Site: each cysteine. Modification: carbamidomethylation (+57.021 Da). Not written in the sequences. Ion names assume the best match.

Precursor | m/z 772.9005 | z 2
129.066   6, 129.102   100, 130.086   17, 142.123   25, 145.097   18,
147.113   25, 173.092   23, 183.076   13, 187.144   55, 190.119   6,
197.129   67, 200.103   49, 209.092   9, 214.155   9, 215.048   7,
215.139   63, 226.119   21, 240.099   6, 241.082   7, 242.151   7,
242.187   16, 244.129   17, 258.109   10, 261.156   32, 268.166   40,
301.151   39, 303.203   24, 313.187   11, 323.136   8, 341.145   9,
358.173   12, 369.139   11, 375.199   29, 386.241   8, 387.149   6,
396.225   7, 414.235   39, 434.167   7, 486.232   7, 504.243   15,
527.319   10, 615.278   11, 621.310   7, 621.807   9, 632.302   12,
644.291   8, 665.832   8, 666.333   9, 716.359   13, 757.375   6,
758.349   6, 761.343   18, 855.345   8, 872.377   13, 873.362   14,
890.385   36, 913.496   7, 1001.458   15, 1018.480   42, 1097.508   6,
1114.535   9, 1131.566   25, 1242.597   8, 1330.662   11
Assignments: y1+ at 147.113, y2+ at 261.156, y3+ at 375.199, y4+ at 504.243, y5+ at 632.302, y6+ at 761.343, y7+ at 890.385, y8+ at 1018.480, y9+ at 1131.566, y11+ at 1330.662, y11++ at 665.832, y12++ at 716.359, b2+ at 215.139, b4+ at 414.235, b5+ at 527.319, b8+ at 913.496, y1-H2O+ at 129.102, y1-NH3+ at 130.086, y2-NH3+ at 244.129, y3-NH3+ at 358.173, y4-H2O+ at 486.232, y5-NH3+ at 615.278, y7-H2O+ at 872.377, y7-NH3+ at 873.362, y8-NH3+ at 1001.458, y9-NH3+ at 1114.535, y10-NH3+ at 1242.597, y10-H2O++ at 621.310, y10-NH3++ at 621.807, b2-H2O+ at 197.129, b3-H2O+ at 268.166, b4-H2O+ at 396.225, a2+ at 187.144, a4+ at 386.241, internal TA-CO at 145.097, internal TA at 173.092, internal AQ at 200.103, internal QL-CO at 214.155, internal EQ-H2O at 240.099, internal QL at 242.151, internal LK at 242.187, internal EQ at 258.109, internal TAQ at 301.151, internal AQL at 313.187, internal EEQ-H2O at 369.139, internal EEQ at 387.149, y11++ isotope at 666.333
Sequences that fit:
- ITAQLKEEQENNK [confident]
Calculated monoisotopic mass: 1543.7842 Da | Precursor mass error: +1.5 ppm | Backbone bonds with an ion: 11 of 12 | Protein match: Cyclic nucleotide-binding protein (TDE_0102, Q73RI6) | Location: 418-430 | Species: Treponema denticola | Residues the ladder does not order: A3-Q4

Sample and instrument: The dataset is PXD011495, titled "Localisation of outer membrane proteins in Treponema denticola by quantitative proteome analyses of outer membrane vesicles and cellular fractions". The sample originates from Treponema denticola ATCC 35405. Peptides were generated by digestion with trypsin. Instrument used: Q Exactive. Fragmentation used: HCD.